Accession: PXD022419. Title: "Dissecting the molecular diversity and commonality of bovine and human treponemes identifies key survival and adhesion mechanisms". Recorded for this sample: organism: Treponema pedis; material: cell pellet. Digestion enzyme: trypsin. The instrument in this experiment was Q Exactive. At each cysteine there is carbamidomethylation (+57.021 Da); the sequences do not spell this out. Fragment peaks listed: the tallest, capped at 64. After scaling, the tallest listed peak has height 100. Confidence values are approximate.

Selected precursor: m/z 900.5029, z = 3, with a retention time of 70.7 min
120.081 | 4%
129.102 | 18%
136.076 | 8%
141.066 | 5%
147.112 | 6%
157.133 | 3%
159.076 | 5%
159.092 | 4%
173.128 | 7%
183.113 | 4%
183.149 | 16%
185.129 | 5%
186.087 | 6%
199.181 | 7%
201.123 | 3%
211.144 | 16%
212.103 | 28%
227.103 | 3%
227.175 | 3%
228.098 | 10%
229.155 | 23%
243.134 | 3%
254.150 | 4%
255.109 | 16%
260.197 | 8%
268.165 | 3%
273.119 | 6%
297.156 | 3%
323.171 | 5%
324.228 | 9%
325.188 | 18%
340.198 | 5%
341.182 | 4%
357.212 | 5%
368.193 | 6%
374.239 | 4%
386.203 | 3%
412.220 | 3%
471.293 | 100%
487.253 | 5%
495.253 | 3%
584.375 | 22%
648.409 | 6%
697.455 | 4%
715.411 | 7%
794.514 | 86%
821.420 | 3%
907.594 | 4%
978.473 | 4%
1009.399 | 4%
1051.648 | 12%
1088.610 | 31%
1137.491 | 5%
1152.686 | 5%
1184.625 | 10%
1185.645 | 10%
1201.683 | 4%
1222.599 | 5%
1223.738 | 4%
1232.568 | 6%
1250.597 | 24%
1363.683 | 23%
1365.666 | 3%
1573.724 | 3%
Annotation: 147.112 -> y1 +K, 260.197 -> y2 +I, 374.239 -> y3 +N, 471.293 -> y4 +P, 584.375 -> y5 +L, 697.455 -> y6 +I, 794.514 -> y7 +P, 907.594 -> y8 +L, 1051.648 -> y10 +GS, 1152.686 -> y11 +T, 1223.738 -> y12 +A, 186.087 -> b3 +GGA, 273.119 -> b4 +S, 386.203 -> b5 +I, 1009.399 -> b10, 1137.491 -> b11 +K, 1250.597 -> b12 +L, 1363.683 -> b13 +I, 129.102 -> y1-H2O, 357.212 -> y3-NH3, 255.109 -> b4-H2O, 368.193 -> b5-H2O, 1232.568 -> b12-H2O, 1222.599 -> a12, 141.066 -> int AS-H2O, 157.133 -> int LA-CO, 159.076 -> int AS, 173.128 -> int SI-CO, 183.113 -> int SI-H2O, 183.149 -> int LP-CO, 185.129 -> int LA, 199.181 -> int LI-CO, 201.123 -> int SI, 211.144 -> int LP, 212.103 -> int PN, 227.175 -> int LI, 243.134 -> int IE, 324.228 -> int LPI, 325.188 -> int LPN, 648.409 -> int PILPNI, 136.076 -> immonium Y
Sequences that fit:
1. GGASIEESYDKLILATGSLPILPNIK	99%
Modified residues: none
Matched intensity: 77%
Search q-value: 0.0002
Protein match: NADH oxidase (TPE_0842, S5ZYX1)
Location: 108-133
Residues whose order the peaks leave open: G1-A3, E6-D10, G17-S18